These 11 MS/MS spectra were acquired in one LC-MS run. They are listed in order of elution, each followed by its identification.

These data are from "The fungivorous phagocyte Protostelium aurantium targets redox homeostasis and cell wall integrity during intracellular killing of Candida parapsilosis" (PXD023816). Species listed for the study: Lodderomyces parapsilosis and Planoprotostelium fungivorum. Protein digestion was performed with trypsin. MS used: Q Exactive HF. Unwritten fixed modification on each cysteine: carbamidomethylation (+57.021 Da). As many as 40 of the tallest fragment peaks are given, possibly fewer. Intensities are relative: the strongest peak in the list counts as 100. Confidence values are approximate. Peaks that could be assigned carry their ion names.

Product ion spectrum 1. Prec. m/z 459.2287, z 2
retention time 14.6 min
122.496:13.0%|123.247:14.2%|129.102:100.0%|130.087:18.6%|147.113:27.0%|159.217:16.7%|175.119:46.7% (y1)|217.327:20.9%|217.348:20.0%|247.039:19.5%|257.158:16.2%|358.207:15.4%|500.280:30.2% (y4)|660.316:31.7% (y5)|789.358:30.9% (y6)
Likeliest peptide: KECPLDR
How sure: confident
Alternatives: none
PTMs: only the fixed ones | Residues the ladder does not order: P4-D6

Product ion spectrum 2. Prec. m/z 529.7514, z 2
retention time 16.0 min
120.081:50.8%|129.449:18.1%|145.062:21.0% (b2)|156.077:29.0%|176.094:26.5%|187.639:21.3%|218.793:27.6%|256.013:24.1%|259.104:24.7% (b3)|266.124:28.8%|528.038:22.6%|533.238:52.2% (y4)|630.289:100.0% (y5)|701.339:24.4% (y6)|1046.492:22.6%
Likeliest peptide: SGNVAPPCEK
How sure: confident
Alternatives: none
PTMs: only the fixed ones | Residues the ladder does not order: S1-G2, P7-K10

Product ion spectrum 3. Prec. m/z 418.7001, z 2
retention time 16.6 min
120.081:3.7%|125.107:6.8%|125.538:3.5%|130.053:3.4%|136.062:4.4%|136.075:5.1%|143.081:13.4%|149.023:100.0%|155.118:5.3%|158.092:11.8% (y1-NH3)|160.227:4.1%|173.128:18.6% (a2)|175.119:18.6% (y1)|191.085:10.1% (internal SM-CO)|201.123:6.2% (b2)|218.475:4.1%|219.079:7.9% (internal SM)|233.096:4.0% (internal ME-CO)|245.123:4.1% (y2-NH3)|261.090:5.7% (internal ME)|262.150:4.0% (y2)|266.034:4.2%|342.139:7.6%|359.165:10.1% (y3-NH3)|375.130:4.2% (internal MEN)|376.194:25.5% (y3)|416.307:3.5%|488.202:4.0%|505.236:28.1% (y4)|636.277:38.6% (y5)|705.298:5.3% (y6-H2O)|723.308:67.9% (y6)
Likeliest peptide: LSMENSR
How sure: confident
Alternatives: none
PTMs: none | Residues the ladder does not order: none

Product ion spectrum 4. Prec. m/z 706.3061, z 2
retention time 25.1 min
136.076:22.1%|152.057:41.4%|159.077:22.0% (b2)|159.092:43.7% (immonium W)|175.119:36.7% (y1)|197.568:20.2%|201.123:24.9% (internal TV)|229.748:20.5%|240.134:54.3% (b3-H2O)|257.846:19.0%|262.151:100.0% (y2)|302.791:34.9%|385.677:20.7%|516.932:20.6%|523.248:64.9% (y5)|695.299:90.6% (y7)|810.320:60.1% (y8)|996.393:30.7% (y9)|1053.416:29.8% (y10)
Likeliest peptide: GTVTGWDGDSSSSR
How sure: confident
Alternatives: none
PTMs: none | Residues the ladder does not order: G1-T2, V3-T4, G8-D9

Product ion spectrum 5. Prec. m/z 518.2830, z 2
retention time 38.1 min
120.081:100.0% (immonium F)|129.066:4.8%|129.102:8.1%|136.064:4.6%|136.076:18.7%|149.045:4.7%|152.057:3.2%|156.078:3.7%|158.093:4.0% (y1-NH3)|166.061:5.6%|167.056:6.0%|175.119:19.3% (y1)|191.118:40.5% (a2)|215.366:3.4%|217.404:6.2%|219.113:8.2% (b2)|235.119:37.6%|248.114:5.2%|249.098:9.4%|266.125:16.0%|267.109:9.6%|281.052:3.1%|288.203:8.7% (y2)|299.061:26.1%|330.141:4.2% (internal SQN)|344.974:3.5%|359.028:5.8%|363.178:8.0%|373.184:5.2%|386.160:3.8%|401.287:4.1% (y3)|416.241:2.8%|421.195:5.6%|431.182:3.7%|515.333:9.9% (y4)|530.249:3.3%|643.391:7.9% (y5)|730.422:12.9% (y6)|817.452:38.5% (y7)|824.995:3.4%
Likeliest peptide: AFSSQNLLR
How sure: confident
Alternatives: none
PTMs: none | Residues the ladder does not order: A1-F2

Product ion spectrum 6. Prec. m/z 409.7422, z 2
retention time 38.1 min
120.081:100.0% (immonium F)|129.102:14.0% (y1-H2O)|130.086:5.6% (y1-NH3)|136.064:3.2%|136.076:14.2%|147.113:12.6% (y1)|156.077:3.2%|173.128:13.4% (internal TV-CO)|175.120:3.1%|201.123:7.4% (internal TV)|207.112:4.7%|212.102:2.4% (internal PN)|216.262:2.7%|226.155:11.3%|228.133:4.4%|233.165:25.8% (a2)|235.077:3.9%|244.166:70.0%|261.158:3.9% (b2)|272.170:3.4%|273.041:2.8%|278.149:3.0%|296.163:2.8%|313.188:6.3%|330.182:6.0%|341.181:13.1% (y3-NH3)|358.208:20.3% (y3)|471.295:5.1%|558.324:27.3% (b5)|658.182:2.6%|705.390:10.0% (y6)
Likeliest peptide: IFTVPNK
How sure: probable
Alternatives: none
PTMs: none | Residues the ladder does not order: T3-V4

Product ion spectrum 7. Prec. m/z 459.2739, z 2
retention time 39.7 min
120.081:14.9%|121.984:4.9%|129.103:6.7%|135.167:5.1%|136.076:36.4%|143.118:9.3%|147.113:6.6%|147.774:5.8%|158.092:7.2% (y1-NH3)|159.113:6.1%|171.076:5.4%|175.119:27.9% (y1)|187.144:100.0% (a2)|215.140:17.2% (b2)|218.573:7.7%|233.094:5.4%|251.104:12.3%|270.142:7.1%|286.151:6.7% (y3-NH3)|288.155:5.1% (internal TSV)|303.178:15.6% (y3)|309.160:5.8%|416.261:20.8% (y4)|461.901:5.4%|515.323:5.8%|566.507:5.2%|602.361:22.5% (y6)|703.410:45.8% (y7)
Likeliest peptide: TLTSVLGAR
How sure: confident
Alternatives: none
PTMs: none | Residues the ladder does not order: T1-L2, S4-V5, G7-A8

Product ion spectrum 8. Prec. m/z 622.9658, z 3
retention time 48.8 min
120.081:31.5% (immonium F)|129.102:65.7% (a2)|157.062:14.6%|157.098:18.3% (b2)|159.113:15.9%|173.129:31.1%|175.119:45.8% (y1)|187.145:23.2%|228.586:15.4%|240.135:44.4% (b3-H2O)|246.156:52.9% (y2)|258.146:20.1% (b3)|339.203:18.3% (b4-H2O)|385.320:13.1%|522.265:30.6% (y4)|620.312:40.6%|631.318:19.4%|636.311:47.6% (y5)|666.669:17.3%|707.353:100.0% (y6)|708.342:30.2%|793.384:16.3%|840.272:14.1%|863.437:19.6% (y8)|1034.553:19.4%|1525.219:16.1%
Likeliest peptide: GVTVSVSSGDDGVANFEAR
How sure: probable
Alternatives: none
PTMs: none | Residues the ladder does not order: G1-V2, V4-D11, G12-V13, F16-E17

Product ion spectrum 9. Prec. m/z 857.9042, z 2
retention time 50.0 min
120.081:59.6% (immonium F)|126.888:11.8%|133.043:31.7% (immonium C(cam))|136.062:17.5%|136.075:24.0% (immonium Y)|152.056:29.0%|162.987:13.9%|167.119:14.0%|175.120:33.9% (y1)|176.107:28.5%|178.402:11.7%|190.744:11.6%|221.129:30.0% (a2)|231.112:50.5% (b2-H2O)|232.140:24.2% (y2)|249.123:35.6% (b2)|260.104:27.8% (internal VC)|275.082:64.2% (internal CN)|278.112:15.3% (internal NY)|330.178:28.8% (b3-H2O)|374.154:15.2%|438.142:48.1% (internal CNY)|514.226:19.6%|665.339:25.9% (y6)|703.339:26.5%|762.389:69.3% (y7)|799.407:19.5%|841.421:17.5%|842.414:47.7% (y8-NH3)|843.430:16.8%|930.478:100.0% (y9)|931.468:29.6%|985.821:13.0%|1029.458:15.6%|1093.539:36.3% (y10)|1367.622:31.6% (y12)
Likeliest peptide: FTVCNYAPPGNYVGR
How sure: confident
Alternatives: none
PTMs: only the fixed ones | Residues the ladder does not order: F1-T2, C4-N5, A7-P8, G10-V13

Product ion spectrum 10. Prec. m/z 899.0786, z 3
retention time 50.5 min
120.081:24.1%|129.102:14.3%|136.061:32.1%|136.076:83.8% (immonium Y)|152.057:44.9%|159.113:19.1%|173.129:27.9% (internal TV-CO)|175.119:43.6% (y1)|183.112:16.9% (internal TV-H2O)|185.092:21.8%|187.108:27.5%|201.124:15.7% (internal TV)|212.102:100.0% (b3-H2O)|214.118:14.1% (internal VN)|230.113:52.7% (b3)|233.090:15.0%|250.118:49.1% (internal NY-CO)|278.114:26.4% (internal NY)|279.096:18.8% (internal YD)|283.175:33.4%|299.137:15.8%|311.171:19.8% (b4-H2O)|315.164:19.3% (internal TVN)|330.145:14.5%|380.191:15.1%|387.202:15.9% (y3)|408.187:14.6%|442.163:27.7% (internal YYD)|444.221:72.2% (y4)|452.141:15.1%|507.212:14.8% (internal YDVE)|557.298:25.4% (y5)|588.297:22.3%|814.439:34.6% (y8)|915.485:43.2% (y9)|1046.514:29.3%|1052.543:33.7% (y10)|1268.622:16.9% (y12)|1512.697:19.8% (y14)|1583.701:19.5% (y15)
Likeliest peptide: GATVNYYDVEAEDSEHTGSLIGPDR
How sure: probable
Alternatives: none
PTMs: none | Residues the ladder does not order: G1-T3, V4-E10, E12-D13, S14-E15, G18-L20, P23-D24

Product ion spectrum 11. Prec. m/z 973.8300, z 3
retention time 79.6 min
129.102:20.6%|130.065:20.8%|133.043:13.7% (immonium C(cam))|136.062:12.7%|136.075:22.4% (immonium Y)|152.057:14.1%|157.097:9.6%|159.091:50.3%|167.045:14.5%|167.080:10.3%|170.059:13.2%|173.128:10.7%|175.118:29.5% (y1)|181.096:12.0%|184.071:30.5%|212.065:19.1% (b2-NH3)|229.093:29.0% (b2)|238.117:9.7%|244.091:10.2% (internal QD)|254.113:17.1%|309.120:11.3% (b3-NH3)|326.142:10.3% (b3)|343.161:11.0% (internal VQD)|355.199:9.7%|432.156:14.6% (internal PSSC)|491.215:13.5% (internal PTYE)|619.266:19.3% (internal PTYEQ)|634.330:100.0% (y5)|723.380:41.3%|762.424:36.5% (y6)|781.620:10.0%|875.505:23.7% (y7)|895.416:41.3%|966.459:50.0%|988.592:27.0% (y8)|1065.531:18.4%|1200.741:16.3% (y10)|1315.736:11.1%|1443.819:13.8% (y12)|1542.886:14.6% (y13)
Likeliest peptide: NNPSSCPTYEQVVQDLVLLKPFTNR
How sure: probable
Alternatives: none
PTMs: only the fixed ones | Residues the ladder does not order: S4-V12, Q14-D15, L16-V17, P21-N24